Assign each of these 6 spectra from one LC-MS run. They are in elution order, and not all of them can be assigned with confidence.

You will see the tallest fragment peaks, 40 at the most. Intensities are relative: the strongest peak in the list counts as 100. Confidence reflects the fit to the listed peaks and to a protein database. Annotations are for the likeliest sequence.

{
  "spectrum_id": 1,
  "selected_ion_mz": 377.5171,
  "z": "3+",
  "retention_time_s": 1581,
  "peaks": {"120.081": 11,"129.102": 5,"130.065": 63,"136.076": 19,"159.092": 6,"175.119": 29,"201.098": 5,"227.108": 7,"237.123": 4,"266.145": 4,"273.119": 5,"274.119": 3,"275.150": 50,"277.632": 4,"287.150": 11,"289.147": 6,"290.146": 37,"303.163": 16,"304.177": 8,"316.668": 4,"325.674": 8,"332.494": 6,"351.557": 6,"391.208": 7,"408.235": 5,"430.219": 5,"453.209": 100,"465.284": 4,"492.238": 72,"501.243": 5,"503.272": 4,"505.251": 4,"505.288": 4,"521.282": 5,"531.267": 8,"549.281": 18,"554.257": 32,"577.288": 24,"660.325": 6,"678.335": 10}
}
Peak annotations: 175.119 y1, 290.146 y2, 453.209 y3, 227.108 y3(2+), 554.257 y4, 277.632 y4(2+), 492.238 y7(2+), 304.177 b2, 391.208 b3, 577.288 b4, 289.147 b4(2+), 678.335 b5, 273.119 y2-NH3, 287.150 b2-NH3, 660.325 b5-H2O, 274.119 int. SW, 430.219 int. RSW, 531.267 int. RSWT, 120.081 imm F, 136.076 imm Y, 159.092 imm W
First choice: FRSWTYDR - secure
PTMs: none; Elemental formula: C52H71N15O14; Monoisotopic mass: 1129.5305 Da; Backbone bonds with an ion: 7 of 7

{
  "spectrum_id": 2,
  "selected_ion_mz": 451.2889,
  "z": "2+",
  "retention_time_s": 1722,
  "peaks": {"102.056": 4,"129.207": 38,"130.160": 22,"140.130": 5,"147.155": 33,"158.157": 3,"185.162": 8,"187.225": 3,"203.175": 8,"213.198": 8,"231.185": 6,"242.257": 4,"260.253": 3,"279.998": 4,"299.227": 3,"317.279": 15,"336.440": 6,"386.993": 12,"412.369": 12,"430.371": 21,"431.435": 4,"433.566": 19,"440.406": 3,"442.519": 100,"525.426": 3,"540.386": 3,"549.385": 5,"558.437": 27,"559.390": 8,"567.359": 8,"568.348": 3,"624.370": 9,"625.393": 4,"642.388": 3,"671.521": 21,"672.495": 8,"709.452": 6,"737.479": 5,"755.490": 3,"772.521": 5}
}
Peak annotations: 772.521 y7, 642.388 b6, 755.490 y7-NH3, 567.359 b5-H2O, 624.370 b6-H2O, 102.056 a1
First choice: ETIKLGIK - probable
PTMs: none; Elemental formula: C41H76N10O12; Monoisotopic mass: 900.5644 Da; Backbone bonds with an ion: 2 of 7

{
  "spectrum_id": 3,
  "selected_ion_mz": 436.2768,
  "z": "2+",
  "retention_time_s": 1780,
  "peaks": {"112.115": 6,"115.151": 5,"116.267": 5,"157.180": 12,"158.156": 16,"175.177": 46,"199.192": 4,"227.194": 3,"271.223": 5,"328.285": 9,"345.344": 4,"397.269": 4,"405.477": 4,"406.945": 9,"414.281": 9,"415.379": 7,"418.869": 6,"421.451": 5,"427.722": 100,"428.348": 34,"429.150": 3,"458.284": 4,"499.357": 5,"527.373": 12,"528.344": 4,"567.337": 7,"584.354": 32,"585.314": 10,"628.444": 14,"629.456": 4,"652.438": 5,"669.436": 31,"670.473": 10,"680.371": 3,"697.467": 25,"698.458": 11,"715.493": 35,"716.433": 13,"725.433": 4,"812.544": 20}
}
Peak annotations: 584.354 b6
First choice: RSGLLGLR - uncertain

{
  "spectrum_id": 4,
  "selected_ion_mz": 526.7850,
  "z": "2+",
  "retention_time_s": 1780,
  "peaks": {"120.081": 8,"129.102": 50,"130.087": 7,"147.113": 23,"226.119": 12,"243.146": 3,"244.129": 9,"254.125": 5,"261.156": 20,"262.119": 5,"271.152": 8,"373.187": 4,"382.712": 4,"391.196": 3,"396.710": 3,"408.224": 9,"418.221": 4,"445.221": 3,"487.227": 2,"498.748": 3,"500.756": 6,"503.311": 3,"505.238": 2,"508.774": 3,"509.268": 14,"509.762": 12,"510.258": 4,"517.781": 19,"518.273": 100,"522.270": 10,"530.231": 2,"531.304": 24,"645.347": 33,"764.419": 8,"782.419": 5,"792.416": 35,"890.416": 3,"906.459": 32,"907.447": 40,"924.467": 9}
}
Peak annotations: 147.113 y1, 261.156 y2, 408.224 y3, 522.270 y4, 782.419 y6, 271.152 b2, 418.221 b3, 531.304 b4, 645.347 b5, 792.416 b6, 396.710 b6(2+), 906.459 b7, 129.102 y1-H2O, 130.087 y1-NH3, 243.146 y2-H2O, 244.129 y2-NH3, 391.196 y3-NH3, 505.238 y4-NH3, 254.125 b2-NH3, 445.221 b7-NH3(2+), 503.311 a4, 764.419 a6, 517.781 precursor-H2O(2+), 518.273 precursor-NH3(2+), 262.119 int. NF, 120.081 imm F
First choice: NRFLNFNK - secure
PTMs: none; Elemental formula: C48H73N15O12; Monoisotopic mass: 1051.5563 Da; Backbone bonds with an ion: 6 of 7

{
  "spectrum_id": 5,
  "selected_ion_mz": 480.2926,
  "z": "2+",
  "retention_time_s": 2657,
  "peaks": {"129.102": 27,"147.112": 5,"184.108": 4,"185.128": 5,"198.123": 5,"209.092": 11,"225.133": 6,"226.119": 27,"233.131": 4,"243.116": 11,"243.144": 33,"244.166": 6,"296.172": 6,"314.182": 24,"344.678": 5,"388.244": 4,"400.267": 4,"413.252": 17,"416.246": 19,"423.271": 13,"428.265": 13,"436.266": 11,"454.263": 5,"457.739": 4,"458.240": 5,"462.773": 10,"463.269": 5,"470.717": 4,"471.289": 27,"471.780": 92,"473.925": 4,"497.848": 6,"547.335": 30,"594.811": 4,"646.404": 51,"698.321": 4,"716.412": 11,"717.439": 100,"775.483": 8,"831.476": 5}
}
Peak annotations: 147.112 y1, 244.166 y2, 400.267 y3, 547.335 y4, 646.404 y5, 717.439 y6, 423.271 y7(2+), 243.144 b2, 314.182 b3, 413.252 b4, 716.412 b6, 129.102 y1-H2O, 225.133 b2-H2O, 226.119 b2-NH3, 296.172 b3-H2O, 198.123 b4-H2O(2+), 471.289 precursor-H2O(2+), 471.780 precursor-NH3(2+)
First choice: NKAVFRPK - secure
PTMs: none; Elemental formula: C44H74N14O10; Monoisotopic mass: 958.5712 Da; Backbone bonds with an ion: 7 of 7

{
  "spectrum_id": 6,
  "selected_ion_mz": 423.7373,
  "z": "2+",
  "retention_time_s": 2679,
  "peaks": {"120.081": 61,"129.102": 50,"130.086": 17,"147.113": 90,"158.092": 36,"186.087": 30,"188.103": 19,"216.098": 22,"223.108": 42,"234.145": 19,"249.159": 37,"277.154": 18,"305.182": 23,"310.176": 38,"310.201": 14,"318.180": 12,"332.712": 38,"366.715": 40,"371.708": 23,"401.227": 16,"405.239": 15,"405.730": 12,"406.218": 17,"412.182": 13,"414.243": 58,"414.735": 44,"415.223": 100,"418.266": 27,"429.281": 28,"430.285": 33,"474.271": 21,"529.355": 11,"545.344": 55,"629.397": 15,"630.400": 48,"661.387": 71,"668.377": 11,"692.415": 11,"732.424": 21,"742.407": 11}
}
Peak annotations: 147.113 y1, 234.145 y2, 305.182 y3, 418.266 y4, 661.387 y6, 732.424 y7, 366.715 y7(2+), 186.087 b2, 129.102 y1-H2O, 130.086 y1-NH3, 412.182 b4-NH3, 158.092 a2, 414.735 precursor-H2O(2+), 415.223 precursor-NH3(2+)
First choice: NADKIASK - secure
PTMs: none; Elemental formula: C35H63N11O13; Monoisotopic mass: 845.4607 Da; Backbone bonds with an ion: 6 of 7

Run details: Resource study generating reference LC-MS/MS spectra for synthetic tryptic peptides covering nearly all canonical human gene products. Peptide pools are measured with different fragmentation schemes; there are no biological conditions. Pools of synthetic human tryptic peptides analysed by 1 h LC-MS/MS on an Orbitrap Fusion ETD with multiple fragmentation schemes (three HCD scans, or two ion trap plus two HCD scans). Sample details: run type: standard. Fragmented using HCD. The peptides are synthetic standards.